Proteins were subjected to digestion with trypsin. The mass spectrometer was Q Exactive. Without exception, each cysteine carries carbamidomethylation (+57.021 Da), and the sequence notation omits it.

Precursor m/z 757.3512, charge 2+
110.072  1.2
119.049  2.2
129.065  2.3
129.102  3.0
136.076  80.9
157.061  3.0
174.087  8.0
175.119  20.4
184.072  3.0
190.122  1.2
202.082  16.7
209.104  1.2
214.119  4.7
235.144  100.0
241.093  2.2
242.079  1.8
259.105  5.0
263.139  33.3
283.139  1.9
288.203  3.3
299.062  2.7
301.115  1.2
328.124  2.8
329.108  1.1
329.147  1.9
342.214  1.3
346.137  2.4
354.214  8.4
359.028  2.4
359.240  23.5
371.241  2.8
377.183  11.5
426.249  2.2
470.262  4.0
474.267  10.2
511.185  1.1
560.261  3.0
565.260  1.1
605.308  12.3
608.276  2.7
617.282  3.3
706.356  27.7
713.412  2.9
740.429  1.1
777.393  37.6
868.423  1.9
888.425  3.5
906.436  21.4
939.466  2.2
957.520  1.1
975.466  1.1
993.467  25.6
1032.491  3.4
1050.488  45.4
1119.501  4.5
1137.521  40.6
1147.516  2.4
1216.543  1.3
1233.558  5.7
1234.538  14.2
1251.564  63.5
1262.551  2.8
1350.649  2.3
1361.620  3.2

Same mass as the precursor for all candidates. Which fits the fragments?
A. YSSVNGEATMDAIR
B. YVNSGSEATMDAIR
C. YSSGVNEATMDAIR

Candidate B: YVNSGSEATMDAIR. How many b and y ions does each candidate match? 10 for A, 14 for B and 10 for C.

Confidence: 0.99
Ions assigned: imm. Y (136.076), int NS-CO (174.087), y1 (175.119), int NS-H2O (184.072), int NS (202.082), int VN (214.119), a2 (235.144), int NSG-H2O (241.093), int NSG (259.105), b2 (263.139), y2 (288.203), y3-NH3 (342.214), int NSGS (346.137), y3 (359.240), b3 (377.183), y4 (474.267), y11-H2O++ (560.261), y5 (605.308), y12-H2O++ (617.282), y6 (706.356), y7 (777.393), y8-H2O (888.425), y8 (906.436), y9-H2O (975.466), y9 (993.467), y10 (1050.488), y11-H2O (1119.501), y11 (1137.521), y12-H2O (1233.558), y12-NH3 (1234.538), y12 (1251.564)